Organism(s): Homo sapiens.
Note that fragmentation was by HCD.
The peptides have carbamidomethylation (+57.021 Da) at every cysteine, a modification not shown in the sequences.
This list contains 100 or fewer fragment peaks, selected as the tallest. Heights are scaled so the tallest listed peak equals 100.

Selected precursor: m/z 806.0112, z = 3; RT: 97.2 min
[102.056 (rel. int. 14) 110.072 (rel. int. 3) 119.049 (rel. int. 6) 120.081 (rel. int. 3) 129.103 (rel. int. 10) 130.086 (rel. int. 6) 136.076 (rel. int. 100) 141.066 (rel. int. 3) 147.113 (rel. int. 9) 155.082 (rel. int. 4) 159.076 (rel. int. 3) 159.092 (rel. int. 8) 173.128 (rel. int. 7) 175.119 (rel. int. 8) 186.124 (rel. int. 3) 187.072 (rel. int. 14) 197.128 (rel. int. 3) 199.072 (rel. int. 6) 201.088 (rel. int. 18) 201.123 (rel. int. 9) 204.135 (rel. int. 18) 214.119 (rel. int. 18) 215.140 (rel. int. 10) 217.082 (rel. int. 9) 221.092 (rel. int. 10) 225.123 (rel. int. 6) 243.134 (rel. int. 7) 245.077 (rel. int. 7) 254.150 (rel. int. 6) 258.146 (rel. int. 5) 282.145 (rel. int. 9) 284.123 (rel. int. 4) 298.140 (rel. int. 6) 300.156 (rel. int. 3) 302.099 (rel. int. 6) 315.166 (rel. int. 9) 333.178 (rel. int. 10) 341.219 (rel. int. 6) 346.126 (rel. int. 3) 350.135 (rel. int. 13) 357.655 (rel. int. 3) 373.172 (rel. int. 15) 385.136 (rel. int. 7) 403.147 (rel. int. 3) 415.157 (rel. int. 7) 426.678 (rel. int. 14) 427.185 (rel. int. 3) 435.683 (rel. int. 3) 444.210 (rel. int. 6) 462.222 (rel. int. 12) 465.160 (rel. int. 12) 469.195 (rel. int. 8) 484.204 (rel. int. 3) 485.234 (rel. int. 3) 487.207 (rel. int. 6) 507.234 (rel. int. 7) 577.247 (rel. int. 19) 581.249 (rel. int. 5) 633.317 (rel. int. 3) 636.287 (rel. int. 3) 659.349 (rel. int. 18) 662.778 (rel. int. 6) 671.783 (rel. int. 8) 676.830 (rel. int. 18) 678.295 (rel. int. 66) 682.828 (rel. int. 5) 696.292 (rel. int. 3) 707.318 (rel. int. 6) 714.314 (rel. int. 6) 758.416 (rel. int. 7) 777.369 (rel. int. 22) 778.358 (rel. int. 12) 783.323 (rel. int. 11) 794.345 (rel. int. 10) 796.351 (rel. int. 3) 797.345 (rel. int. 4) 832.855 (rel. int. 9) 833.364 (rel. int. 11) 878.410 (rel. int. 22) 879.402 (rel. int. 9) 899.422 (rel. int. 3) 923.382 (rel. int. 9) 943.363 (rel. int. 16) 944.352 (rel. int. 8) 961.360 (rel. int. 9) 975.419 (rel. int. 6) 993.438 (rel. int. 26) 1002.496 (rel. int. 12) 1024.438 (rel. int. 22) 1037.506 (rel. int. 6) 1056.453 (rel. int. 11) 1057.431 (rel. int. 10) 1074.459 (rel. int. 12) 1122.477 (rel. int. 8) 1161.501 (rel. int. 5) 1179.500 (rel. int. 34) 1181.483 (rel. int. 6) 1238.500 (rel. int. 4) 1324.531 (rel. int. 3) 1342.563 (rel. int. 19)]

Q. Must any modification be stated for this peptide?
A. No, nothing to report.

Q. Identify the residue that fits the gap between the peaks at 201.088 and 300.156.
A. Gap of 99.068 observed, consistent with residue mass 99.068 for valine (V).

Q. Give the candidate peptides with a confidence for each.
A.
* EAVGQNDCSIYGEDTVTDEEGK (prob. 99%)

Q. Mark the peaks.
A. 147.113 y1, 204.135 y2, 333.178 y3, 462.222 y4, 577.247 y5, 678.295 y6, 777.369 y7, 878.410 y8, 993.438 y9, 1122.477 y10, 1179.500 y11, 1342.563 y12, 671.783 y12 2+, 201.088 b2, 300.156 b3, 485.234 b5, 714.314 b7, 961.360 b9, 1074.459 b10, 129.103 y1-H2O, 130.086 y1-NH3, 186.124 y2-H2O, 315.166 y3-H2O, 444.210 y4-H2O, 975.419 y9-H2O, 1161.501 y11-H2O, 581.249 y11-H2O 2+, 662.778 y12-H2O 2+, 282.145 b3-H2O, 696.292 b7-H2O, 943.363 b9-H2O, 944.352 b9-NH3, 1056.453 b10-H2O, 1057.431 b10-NH3, 102.056 a1, 159.076 int. GE-CO, 173.128 int. SI-CO, 187.072 int. GE, 199.072 int. DT-H2O, 201.123 int. SI, 217.082 int. DT, 221.092 int. YG, 245.077 int. ED, 302.099 int. GED, 346.126 int. EDT, 350.135 int. YGE, 403.147 int. GEDT, 415.157 int. GQND, 465.160 int. YGED, 136.076 imm Y

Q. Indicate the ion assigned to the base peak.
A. m/z 136.076 = imm Y; the immonium ion of tyrosine.

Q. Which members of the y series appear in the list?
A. y1, y2, y3, y4, y5, y6, y7, y8, y9, y10, y11 and y12.

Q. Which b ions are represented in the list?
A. b2, b3, b5, b7, b9 and b10.